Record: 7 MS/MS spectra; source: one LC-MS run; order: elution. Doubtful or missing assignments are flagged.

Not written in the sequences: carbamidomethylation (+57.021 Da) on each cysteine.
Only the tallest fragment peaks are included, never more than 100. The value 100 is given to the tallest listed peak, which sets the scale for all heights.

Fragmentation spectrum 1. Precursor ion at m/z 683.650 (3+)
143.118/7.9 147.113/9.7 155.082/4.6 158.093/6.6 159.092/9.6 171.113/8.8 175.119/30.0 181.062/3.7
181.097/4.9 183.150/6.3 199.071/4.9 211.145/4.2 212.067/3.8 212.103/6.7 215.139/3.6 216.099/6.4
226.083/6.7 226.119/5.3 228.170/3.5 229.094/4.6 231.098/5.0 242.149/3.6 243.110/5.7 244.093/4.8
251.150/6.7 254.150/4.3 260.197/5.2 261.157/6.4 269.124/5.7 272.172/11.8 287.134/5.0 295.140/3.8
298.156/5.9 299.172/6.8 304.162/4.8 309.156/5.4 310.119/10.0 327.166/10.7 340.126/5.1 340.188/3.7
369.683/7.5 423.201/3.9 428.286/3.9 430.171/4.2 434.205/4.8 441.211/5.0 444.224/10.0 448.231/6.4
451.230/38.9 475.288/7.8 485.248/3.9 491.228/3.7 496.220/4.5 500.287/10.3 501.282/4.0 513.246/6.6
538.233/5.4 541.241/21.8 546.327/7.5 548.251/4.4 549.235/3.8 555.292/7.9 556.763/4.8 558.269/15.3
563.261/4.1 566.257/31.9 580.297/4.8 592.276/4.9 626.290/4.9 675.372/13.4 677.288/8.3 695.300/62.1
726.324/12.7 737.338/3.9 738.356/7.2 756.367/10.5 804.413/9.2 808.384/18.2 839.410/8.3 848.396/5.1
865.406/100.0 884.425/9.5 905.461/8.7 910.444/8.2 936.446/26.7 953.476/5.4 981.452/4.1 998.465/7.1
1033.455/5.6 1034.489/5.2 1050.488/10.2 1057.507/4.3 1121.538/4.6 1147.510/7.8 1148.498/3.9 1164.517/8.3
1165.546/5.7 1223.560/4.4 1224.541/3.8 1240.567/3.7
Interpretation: KWENPTQNNAGLEDFER with an M+1 precursor
Certainty: very likely, 90%
Not ruled out: n/a
Interpreted peaks: 143.118 internal GL-CO; 158.093 b(2)++; 159.092 imm. W; 171.113 internal GL; 175.119 y(1); 212.103 internal NP; 216.099 internal EN-CO; 226.083 internal EN-H2O; 226.119 y(3)++; 229.094 internal NN; 242.149 internal AGL; 243.110 internal QN; 244.093 internal EN; 287.134 y(2)-NH3; 298.156 b(2)-NH3; 304.162 y(2); 309.156 internal PTQ-H2O; 327.166 internal PTQ; 369.683 b(6)-H2O++; 430.171 internal WEN; 434.205 y(3)-NH3; 441.211 internal NPTQ; 444.224 b(3); 451.230 y(3); 491.228 b(8)-NH3++; 541.241 b(4)-NH3; 548.251 y(4)-H2O; 549.235 y(4)-NH3; 556.763 b(9)++; 558.269 b(4); 566.257 y(4); 592.276 b(10)++; 626.290 internal PTQNNA; 677.288 y(5)-H2O; 695.300 y(5); 737.338 y(13)-NH3++; 738.356 b(6)-H2O; 756.367 b(6); 808.384 y(6); 865.406 y(7); 884.425 b(7); 936.446 y(8); 981.452 b(8)-NH3; 998.465 b(8); 1033.455 y(9)-NH3; 1050.488 y(9); 1147.510 y(10)-NH3; 1164.517 y(10); 1165.546 b(10)-H2O; 1240.567 b(11)

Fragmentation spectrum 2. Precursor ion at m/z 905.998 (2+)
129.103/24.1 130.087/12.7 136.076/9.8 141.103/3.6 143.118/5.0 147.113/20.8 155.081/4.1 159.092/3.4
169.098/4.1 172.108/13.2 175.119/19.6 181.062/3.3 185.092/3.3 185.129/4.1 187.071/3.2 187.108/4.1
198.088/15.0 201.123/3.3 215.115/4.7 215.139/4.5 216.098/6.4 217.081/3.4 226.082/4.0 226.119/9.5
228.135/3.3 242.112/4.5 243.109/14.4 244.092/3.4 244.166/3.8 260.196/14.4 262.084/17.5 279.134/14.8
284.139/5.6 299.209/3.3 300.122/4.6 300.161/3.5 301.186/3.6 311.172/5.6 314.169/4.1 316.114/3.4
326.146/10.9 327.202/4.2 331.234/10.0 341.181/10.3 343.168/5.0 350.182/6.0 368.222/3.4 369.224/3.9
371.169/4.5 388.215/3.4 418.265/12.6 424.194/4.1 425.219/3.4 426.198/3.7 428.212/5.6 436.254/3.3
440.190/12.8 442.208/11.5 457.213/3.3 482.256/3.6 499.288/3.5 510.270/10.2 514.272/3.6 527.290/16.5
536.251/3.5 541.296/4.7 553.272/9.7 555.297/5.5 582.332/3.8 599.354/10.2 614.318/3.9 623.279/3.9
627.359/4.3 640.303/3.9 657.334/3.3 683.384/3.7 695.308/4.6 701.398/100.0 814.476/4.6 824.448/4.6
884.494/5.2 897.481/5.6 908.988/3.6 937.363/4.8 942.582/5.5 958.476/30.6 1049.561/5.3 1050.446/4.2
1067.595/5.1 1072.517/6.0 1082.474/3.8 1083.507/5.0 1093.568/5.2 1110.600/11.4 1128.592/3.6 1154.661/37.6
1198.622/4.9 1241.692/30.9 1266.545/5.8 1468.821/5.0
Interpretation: GR(+0.98)QNISPDKIPWSALK
Certainty: very likely, 90%
Not ruled out: GRQ(+0.98)NISPDKIPWSALK [long shot, 10%]
Interpreted peaks (top candidate): 129.103 y(1)-H2O; 130.087 y(1)-NH3; 147.113 y(1); 159.092 imm. W; 185.092 internal SP; 185.129 internal AL; 198.088 b(2)-NH3; 201.123 internal IS; 215.115 b(2); 228.135 internal NI; 243.109 internal QN; 260.196 y(2); 284.139 internal PW; 300.122 internal SPD; 326.146 b(3)-NH3; 331.234 y(3); 341.181 internal PDK; 343.168 b(3); 371.169 internal PWS; 418.265 y(4); 426.198 b(8)-H2O++; 428.212 internal SPDK; 440.190 b(4)-NH3; 442.208 internal PWSA; 457.213 b(4); 553.272 b(5)-NH3; 555.297 internal PWSAL; 640.303 b(6)-NH3; 657.334 b(6); 683.384 y(6)-H2O; 701.398 y(6); 814.476 y(7); 897.481 precursor-NH3++; 942.582 y(8); 1093.568 b(10)-NH3; 1110.600 b(10); 1154.661 y(10); 1241.692 y(11); 1468.821 y(13)

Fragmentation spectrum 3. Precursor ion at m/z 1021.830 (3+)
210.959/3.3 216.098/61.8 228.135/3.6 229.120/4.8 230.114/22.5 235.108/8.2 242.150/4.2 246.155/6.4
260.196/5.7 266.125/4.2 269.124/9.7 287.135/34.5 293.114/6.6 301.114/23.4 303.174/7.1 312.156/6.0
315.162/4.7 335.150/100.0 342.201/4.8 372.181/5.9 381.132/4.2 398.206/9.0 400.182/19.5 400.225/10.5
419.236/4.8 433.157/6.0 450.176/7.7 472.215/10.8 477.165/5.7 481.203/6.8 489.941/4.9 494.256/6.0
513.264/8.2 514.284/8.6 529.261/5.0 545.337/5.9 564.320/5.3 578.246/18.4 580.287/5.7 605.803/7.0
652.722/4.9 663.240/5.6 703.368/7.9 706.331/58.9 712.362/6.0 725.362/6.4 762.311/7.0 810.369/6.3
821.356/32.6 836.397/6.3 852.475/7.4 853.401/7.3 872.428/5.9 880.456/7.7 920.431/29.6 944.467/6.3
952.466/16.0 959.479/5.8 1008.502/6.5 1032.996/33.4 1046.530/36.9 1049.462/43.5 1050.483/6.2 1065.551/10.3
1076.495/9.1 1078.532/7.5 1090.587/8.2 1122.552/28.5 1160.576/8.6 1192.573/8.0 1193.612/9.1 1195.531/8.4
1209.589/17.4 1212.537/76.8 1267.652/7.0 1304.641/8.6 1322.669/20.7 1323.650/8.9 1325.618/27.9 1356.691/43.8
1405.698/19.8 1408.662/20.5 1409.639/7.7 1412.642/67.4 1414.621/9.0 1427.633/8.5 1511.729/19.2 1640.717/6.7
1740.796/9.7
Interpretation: NTALETLHQNSITQVSIYEVDKQDCR with an M+1 precursor
Certainty: likely, 65%
Not ruled out: NTALETLHQNSITQ(+0.98)VSIYEVDKQDCR [long shot, 25%]
Interpreted peaks (top candidate): 216.098 b(2); 228.135 internal QV; 229.120 internal EV; 230.114 internal TQ; 266.125 internal HQ; 269.124 b(3)-H2O; 287.135 b(3); 293.114 internal YE; 335.150 y(2); 400.225 b(4); 433.157 y(3)-NH3; 450.176 y(3); 529.261 b(5); 578.246 y(4); 703.368 b(13)-H2O++; 706.331 y(5); 712.362 b(13)++; 821.356 y(6); 880.456 b(8); 920.431 y(7); 1008.502 b(9); 1049.462 y(8); 1122.552 b(10); 1192.573 b(11)-NH3; 1209.589 b(11); 1212.537 y(9); 1304.641 b(12)-H2O; 1322.669 b(12); 1323.650 y(22)-NH3++; 1325.618 y(10); 1405.698 b(13)-H2O; 1412.642 y(11); 1511.729 y(12); 1740.796 y(14)

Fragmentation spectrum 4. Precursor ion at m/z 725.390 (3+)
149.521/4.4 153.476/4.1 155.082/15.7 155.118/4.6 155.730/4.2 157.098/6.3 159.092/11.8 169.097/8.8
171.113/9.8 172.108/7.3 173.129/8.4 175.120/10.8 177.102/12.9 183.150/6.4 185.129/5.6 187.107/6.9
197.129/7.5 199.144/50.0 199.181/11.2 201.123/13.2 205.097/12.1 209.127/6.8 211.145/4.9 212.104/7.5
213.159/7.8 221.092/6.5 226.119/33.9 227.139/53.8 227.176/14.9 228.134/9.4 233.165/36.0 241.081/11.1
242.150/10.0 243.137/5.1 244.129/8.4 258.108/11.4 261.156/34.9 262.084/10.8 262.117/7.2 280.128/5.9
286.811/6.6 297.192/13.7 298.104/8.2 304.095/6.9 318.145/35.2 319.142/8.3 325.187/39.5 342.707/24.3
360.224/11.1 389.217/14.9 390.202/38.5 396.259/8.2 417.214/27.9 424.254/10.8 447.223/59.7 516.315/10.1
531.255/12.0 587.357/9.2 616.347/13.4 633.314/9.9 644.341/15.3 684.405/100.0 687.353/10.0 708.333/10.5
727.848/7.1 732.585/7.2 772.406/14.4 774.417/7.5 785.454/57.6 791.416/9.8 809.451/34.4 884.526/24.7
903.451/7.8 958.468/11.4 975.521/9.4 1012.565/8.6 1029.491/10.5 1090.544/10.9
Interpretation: FLPGYVGGIQ(+0.98)EGAVTPAGVVNK
Certainty: likely, 70%
Not ruled out: FLPGYVGGIQEGAVTPAGVVNK with an M+1 precursor [long shot, 20%]
Interpreted peaks (top candidate): 226.119 internal PAG; 228.134 internal GGI; 233.165 a(2); 244.129 y(2)-NH3; 258.108 internal EGA; 261.156 b(2); 318.145 internal PGY; 325.187 internal PAGV; 342.707 y(7)++; 360.224 y(3); 417.214 internal PGYV; 424.254 internal PAGVV; 516.315 y(5); 531.255 internal PGYVGG; 587.357 y(6); 684.405 y(7); 785.454 y(8); 791.416 b(8); 884.526 y(9); 1012.565 y(11)

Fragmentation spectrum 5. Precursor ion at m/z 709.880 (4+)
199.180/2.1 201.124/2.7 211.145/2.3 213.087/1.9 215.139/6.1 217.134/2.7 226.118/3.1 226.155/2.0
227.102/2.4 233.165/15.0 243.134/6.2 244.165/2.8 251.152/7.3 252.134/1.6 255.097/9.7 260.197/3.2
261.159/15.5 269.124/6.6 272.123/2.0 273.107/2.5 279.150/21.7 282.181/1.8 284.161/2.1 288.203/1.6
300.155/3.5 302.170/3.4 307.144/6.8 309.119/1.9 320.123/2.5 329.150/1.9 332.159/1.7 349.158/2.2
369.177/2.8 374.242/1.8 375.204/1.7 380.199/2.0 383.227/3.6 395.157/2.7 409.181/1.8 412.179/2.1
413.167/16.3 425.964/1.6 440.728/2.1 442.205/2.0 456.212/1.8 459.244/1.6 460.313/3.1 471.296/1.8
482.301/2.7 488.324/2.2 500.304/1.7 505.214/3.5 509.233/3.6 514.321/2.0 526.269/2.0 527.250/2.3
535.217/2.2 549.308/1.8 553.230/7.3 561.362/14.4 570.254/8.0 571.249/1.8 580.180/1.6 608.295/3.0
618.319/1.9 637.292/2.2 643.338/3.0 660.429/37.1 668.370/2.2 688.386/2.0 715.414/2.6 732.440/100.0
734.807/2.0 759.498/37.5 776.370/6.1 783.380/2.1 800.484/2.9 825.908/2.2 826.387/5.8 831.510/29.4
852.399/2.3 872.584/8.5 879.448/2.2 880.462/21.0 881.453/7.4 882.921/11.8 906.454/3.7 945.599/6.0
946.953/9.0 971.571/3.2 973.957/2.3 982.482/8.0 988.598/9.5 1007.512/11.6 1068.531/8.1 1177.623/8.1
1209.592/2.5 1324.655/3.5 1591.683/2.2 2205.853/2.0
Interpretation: LFLNEDDKPHNPMVNAGAIVVTSLIK with an M+1 precursor
Certainty: very likely, 90%
Not ruled out: n/a
Interpreted peaks: 233.165 a(2); 260.197 y(2); 261.159 b(2); 284.161 internal TSL-H2O; 302.170 internal TSL; 374.242 b(3); 375.204 internal FLN; 456.212 internal DDKP; 460.313 y(4); 561.362 y(5); 660.429 y(6); 759.498 y(7); 776.370 b(13)++; 825.908 b(14)++; 872.584 y(8); 882.921 b(15)++; 946.953 b(17)++; 973.957 b(18)-NH3++; 982.482 b(18)++; 1209.592 b(10)

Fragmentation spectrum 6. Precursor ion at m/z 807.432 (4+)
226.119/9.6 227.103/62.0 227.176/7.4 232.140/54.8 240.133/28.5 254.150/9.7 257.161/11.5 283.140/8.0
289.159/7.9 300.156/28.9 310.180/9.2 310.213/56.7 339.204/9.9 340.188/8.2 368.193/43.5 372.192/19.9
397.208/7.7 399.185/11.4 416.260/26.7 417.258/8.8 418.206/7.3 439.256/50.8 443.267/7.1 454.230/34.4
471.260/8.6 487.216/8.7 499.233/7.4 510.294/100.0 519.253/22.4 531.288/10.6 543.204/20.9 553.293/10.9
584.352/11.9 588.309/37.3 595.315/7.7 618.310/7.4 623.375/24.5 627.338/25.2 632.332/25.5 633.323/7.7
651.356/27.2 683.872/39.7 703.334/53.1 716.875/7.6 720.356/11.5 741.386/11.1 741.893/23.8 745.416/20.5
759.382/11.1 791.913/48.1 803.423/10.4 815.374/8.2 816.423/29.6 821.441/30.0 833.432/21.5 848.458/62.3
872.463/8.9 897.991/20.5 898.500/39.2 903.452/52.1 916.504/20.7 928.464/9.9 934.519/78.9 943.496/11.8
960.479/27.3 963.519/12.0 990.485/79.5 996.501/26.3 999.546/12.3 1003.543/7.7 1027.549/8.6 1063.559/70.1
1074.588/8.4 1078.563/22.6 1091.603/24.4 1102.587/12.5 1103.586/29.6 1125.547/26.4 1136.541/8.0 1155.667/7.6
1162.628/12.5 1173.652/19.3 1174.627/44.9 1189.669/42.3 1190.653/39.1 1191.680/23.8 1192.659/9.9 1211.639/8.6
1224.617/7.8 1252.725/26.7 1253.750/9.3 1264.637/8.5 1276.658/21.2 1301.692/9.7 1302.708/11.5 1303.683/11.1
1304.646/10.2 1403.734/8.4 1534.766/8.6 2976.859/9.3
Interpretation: LPGALMHTLPAAQMVITDLSAPEERPAALGR
Certainty: near certain, 99%
Not ruled out: n/a
Interpreted peaks: 226.119 internal PGA; 232.140 y(2); 240.133 internal PAA; 339.204 b(4); 368.193 internal PAAQ; 416.260 y(4); 499.233 internal PAAQM; 584.352 y(6); 627.338 y(12)++; 651.356 b(13)++; 683.872 y(13)++; 716.875 b(14)++; 741.386 y(14)++; 791.913 y(15)++; 803.423 b(8)-H2O; 821.441 b(8); 848.458 y(16)++; 897.991 y(17)++; 898.500 y(17)++ 13C; 916.504 b(9)-H2O; 934.519 b(9); 963.519 y(18)++; 1027.549 y(19)++; 1078.563 y(10)-NH3; 1102.587 b(11); 1173.652 b(12); 1301.692 b(13)

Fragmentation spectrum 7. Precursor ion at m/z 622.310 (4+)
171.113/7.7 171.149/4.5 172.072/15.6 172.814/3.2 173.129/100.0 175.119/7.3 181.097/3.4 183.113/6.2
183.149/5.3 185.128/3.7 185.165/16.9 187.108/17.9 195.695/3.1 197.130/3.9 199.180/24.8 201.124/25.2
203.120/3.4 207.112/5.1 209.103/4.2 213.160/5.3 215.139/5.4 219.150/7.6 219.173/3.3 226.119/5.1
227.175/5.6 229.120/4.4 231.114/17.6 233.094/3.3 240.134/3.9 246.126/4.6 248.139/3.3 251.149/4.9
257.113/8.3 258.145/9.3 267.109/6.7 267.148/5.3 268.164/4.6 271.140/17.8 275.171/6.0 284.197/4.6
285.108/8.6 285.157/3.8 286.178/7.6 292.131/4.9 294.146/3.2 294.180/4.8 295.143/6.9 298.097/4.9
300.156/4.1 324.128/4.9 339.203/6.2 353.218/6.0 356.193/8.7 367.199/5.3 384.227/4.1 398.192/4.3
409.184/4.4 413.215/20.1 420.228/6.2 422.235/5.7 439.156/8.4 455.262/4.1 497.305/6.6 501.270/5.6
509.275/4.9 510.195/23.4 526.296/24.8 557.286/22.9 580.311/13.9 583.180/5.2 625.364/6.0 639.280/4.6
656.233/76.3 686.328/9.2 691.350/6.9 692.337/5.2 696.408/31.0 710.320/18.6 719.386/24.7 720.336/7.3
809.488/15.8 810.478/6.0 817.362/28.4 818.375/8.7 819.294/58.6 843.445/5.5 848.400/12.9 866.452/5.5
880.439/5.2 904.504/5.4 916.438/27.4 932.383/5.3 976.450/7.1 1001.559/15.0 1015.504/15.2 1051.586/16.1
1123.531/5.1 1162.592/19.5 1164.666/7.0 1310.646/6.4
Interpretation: SLDADHAPLQQFFVVMEHCLK with an M+1 precursor
Certainty: very likely, 90%
Not ruled out: n/a
Interpreted peaks: 173.129 a(2); 183.113 b(2)-H2O; 201.124 b(2); 300.156 internal LDA; 324.128 internal ADH; 339.203 internal PLQ; 409.184 y(6)++; 420.228 y(3); 439.156 internal DADH; 557.286 y(4); 639.280 b(6); 686.328 y(5); 817.362 y(6); 916.438 y(7); 1015.504 y(8)

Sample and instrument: Derived from Homo sapiens. Recorded for this sample: material: colon mucosa biopsy (sigmoid); clinical group: healthy control; method: nanoLC C18, Q Exactive Plus, positive DDA, label-free. The protein sample was treated with trypsin for digestion. Spectra were acquired by HCD fragmentation.